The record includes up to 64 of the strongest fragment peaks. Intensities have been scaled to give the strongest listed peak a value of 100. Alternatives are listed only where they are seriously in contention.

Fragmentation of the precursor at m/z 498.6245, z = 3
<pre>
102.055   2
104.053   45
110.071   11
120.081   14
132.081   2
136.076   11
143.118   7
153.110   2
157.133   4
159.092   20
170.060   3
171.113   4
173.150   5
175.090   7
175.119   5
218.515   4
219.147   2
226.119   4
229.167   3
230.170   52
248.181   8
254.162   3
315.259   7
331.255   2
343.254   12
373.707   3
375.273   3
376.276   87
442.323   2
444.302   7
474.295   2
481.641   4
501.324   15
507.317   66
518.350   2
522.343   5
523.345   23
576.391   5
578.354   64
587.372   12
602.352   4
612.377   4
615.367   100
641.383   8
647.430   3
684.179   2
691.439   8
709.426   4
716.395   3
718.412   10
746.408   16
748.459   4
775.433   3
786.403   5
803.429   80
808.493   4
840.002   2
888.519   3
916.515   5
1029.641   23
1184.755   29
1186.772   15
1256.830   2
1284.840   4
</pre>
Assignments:
- 376.276: y1
- 507.317: y2
- 254.162: y2++
- 578.354: y3
- 691.439: y4
- 748.459: y5
- 343.254: b1
- 444.302: b2
- 501.324: b3
- 615.367: b4
- 746.408: b5
- 803.429: b6
- 916.515: b7
- 786.403: b6-NH3
- 315.259: a1
- 587.372: a4
- 718.412: a5
- 775.433: a6
- 888.519: a7
- 143.118: int(GL-CO)
- 171.113: int(GL)
- 104.053: imm M
- 230.170: cleaved tag
Top hit: (tmt)-ITGNMGLAMK(tmt)
ID confidence: firm, 99%
Theoretical neutral mass: 1492.8511 Da | Bonds covered: 9 of 9 | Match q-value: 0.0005 | Precursor neutral mass: 1492.852 Da | Residues the ladder does not order: none

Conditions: Taxon: Homo sapiens. Conditions of this sample: material: esophageal biopsy; multiplexed: Barrett's esophagus, paired adjacent normal and non-Barrett's control biopsies. Digestion was done with trypsin. Instrument: Q Exactive HF-X. Processing: isotope clusters collapsed and converted to charge 1; other peaks left as measured.